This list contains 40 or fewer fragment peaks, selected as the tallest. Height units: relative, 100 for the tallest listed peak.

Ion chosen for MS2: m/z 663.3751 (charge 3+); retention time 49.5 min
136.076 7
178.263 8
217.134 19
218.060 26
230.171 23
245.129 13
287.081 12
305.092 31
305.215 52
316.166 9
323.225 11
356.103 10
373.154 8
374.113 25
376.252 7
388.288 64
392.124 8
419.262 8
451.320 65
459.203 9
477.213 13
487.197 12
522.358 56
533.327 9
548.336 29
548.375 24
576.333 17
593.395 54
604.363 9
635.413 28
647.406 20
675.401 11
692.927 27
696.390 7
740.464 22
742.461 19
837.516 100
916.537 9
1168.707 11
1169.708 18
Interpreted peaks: y1 at 451.320, y2 at 522.358, y3 at 593.395, y4 at 740.464, y5 at 837.516, y5++ at 419.262, y6++ at 635.413, y7++ at 692.927, y8++ at 742.461, b2 at 218.060, b3 at 305.092, b4 at 392.124, b3-H2O at 287.081, b4-H2O at 374.113, b5-H2O at 487.197, int(PF-CO) at 217.134, int(PF) at 245.129, int(PFA) at 316.166, int(DK(tmtpro)) at 548.336, int(VDK(tmtpro)) at 647.406, whole tag at 305.215
Assignment: C(cam)GSSLVDK(tmtpro)PFAAK(tmtpro) (confidence 0.99)
Modifications: carbamidomethylation on C1, a TMTpro tag on K8 and a TMTpro tag on K13; Mass error: -1.2 ppm; Bond coverage: 11 of 12; From protein: Four and a half LIM domains protein 2 (Fhl2, O70433); Residues the ladder does not order: C1-G2

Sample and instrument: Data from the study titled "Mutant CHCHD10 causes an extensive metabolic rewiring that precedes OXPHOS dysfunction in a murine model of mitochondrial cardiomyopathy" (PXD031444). This one is from Mus musculus. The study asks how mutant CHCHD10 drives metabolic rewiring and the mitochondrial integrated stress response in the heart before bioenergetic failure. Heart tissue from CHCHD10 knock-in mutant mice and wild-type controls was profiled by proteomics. The sample: material: heart. The digest was prepared with trypsin. The spectra come from Orbitrap Fusion Lumos, and fragmentation was by HCD.